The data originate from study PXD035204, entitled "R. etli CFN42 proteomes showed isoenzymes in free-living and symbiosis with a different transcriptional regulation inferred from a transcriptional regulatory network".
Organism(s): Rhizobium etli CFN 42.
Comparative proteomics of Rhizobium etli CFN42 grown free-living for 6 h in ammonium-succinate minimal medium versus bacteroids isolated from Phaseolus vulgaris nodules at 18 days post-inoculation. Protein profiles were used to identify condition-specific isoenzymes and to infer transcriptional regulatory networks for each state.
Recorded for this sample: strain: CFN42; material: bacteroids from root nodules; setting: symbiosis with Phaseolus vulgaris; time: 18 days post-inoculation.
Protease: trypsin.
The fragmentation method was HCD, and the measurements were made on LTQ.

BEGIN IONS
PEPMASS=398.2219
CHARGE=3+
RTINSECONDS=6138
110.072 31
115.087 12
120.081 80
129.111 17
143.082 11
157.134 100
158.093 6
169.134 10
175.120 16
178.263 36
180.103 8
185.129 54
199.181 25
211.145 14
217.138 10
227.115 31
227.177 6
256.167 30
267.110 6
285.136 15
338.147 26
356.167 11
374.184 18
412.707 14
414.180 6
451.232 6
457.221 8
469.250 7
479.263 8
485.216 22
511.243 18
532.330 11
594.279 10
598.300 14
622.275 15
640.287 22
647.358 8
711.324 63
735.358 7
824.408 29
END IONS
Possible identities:
  LAALIAEHFHA (firm)
Calculated monoisotopic mass: 1191.6400 Da
Error: +3.2 ppm
Explained intensity: 78%
Bond coverage: 8 of 10
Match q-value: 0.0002
From protein: Coenzyme A biosynthesis bifunctional protein CoaBC (dfp, Q2KDC2)
Species: Rhizobium etli
Precursor neutral mass: 1191.644 Da
Order taken from the database: L1-A2, H10-A11
Interpreted peaks: 110.072 = Imm-H; 115.087 = internal AA-CO; 120.081 = Imm-F; 143.082 = internal AA; 157.134 = a2; 185.129 = b2; 199.181 = internal LI-CO; 227.115 = y2; 227.177 = internal LI; 256.167 = b3; 267.110 = internal EH; 285.136 = internal HF; 338.147 = internal AEH; 356.167 = y6(2+); 374.184 = y3; 412.707 = y7(2+); 414.180 = internal EHF; 451.232 = internal IAEH; 469.250 = y8(2+); 485.216 = internal AEHF; 511.243 = y4; 622.275 = y5-H2O; 640.287 = y5; 711.324 = y6; 824.408 = y7